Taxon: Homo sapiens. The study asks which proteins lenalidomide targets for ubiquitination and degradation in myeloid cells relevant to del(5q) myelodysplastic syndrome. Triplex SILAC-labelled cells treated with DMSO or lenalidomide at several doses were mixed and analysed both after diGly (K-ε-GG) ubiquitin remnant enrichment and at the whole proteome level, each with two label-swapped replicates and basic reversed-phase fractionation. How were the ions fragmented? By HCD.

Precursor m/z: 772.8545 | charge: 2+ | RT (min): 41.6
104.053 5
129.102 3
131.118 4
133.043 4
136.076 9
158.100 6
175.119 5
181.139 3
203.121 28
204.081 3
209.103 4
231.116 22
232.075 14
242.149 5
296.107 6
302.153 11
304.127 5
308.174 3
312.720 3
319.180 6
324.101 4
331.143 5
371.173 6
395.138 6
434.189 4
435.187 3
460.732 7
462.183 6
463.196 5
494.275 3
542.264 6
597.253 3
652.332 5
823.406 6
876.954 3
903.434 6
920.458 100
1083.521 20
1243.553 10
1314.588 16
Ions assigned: 175.12 y1 +R, 494.28 y4 +GYV, 823.41 y8, 920.46 y9 +P, 460.73 y9²⁺, 1083.52 y10 +Y, 542.26 y10²⁺, 1243.55 y11 +C(+57.02), 1314.59 y12 +A, 231.12 b2 +MV, 302.15 b3 +A, 462.18 b4 +C(+57.02), 903.43 y9-NH3, 203.12 a2, 434.19 a4, 204.08 int(AC(+57.02)-CO), 232.08 int(AC(+57.02)), 296.11 int(C(+57.02)Y-CO), 324.10 int(C(+57.02)Y), 331.14 int(VAC(+57.02)), 395.14 int(AC(+57.02)Y), 104.05 Imm-M, 133.04 Imm-C(cam), 136.08 Imm-Y
Top candidate: MVAC(+57.02)YPGNGTGYVR
Reliability: 99%
PTMs: carbamidomethylation on C4
Formula: C66H101N19O20S2
Calculated monoisotopic mass: 1543.6912 Da
Matched intensity: 82%
Measured neutral mass: 1543.694 Da
Order not shown by the fragments: M1-V2, G7-T10, G11-V13